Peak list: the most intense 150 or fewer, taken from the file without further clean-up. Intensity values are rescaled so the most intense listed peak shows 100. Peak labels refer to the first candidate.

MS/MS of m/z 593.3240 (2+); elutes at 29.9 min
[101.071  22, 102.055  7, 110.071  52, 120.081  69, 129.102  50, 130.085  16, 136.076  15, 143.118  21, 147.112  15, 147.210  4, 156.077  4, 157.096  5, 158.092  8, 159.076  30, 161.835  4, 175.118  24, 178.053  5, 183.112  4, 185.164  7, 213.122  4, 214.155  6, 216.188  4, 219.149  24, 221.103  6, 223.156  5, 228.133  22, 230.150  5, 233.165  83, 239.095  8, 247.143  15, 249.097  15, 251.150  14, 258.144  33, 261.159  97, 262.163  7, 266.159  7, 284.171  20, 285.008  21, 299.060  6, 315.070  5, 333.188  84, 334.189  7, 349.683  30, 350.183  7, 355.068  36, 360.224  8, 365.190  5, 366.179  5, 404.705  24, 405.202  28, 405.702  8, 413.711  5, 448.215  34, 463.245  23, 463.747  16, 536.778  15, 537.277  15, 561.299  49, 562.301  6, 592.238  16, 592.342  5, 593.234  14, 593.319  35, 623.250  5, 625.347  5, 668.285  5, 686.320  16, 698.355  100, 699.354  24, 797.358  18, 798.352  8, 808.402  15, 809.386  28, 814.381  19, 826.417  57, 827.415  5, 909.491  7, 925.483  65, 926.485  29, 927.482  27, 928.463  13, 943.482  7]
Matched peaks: y1 = 175.118, y3 = 333.188, y4 = 448.215, y5 = 561.299, y6 = 698.355, y6++ = 349.683, y7 = 826.417, y7++ = 413.711, y8 = 925.483, y8++ = 463.245, y9++ = 536.778, b2 = 261.159, b3 = 360.224, b5 = 625.347, y1-NH3 = 158.092, y7-H2O = 808.402, y7-NH3 = 809.386, y7-H2O++ = 404.705, y7-NH3++ = 405.202, a2 = 233.165, p++ = 593.319, int(TG) = 159.076, int(FV-CO) = 219.149, int(HI-CO) = 223.156, int(VQ) = 228.133, int(FV) = 247.143, int(HI) = 251.150, int(VQH) = 365.190, int(HID) = 366.179, imm. Q = 101.071, imm. H = 110.071, imm. F = 120.081, b2 isotope = 262.163, y3 isotope = 334.189, y6++ isotope = 350.183, y7-NH3++ isotope = 405.702, y8++ isotope = 463.747, y9++ isotope = 537.277, y5 isotope = 562.301, y6 isotope = 699.354, y7 isotope = 827.415, y8 isotope = 926.485, y8 2nd isotope = 927.482
Suggested sequence: IFVQHIDTGR - 99%
PTMs: none
Chemical formula: C53H84N16O15
Matched intensity: 72%
Cleavages seen: 8 of 9
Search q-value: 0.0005
Observed mass: 1184.633 Da

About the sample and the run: Proteins were proteolysed with trypsin. Instrument: Q Exactive (fragmentation by HCD).